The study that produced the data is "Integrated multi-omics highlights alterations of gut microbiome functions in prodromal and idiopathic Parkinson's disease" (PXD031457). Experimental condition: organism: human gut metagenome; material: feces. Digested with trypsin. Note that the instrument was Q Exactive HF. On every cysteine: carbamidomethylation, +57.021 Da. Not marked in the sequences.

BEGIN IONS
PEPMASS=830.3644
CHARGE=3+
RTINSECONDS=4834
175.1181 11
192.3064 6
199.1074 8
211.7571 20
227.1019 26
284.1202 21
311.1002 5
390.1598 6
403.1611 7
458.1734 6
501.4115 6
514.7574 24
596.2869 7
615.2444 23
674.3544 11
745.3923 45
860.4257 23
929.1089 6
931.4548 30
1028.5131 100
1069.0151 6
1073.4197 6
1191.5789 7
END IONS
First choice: YM[+15.9949]FPM[+15.9949]GTPDPEYPADASQNGIR (prob. 90%)
Mods: oxidation on M2 and oxidation on M5
Elemental formula: C108H157N27O37S2
Calculated mass: 2488.0675 Da
Precursor mass error: +1.5 ppm
Intensity explained: 86%
Observed mass: 2488.071 Da
Residues whose order the peaks leave open: Y1-M2, P4-E11, S17-I21
Interpreted peaks: y1 at 175.1181; y6 at 674.3544; y7 at 745.3923; y8 at 860.4257; y9 at 931.4548; y10 at 1028.5131; y10^2+ at 514.7574; y11 at 1191.5789; y11^2+ at 596.2869; b2 at 311.1002; b3 at 458.1734; internal TP at 199.1074; internal PE at 227.1019; internal PAD at 284.1202; internal PM[+15.9949]GT at 403.1611; internal PM[+15.9949]GTPD at 615.2444